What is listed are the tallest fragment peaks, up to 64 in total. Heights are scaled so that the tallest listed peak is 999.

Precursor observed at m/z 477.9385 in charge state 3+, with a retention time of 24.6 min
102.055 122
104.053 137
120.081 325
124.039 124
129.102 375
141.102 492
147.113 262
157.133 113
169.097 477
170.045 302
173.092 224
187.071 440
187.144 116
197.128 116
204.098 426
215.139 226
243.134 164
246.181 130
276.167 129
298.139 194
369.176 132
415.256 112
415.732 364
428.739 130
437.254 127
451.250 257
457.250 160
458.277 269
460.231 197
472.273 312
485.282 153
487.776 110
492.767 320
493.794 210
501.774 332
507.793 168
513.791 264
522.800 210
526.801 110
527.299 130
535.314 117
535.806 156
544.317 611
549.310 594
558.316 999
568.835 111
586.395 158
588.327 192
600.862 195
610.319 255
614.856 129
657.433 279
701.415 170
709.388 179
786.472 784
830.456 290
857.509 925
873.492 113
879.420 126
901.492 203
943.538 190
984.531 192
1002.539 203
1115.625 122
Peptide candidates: {"RAMTKLEITAINA": "99%"}
Mods: none
Formula: C61H110N18O19S
Calculated mass: 1430.7915 Da
Matched intensity: 32%
Backbone bonds with an ion: 8 of 12
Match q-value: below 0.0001
Species: Akkermansia muciniphila
Precursor neutral mass: 1430.794 Da
Residues the ladder does not order: R1-T4, N12-A13
Ion assignments: b10++ = 558.32, b10-H2O++ = 549.31, y2-NH3 = 187.07, y2 = 204.10, b7++ = 415.73, b8++ = 472.27, b7 = 830.46, b9-H2O++ = 513.79, b9++ = 522.80, b4 = 460.23, b5 = 588.33, b8 = 943.54, b6 = 701.42, Imm-M = 104.05, b11++ = 614.86, Imm-E = 102.06, b10 = 1115.63

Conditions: Organism of origin: Akkermansia muciniphila ATCC BAA-835. The study examines how the gut bacterium Akkermansia muciniphila MucT adapts at the proteome level to dietary proanthocyanidins, with attention to iron acquisition and xenosiderophore uptake. Cultures were grown in basal medium with cranberry PACs, grape skin PACs, urolithin A or a vehicle control, in triplicate, and harvested after 12 and 21 hours. Conditions of this sample: strain: MucT (ATCC BAA-835); material: cells; medium: basal medium; treatment: vehicle control; time: 21 h. Enzymatic digestion was performed using trypsin. Instrument: Orbitrap Exploris 480; fragmentation: HCD.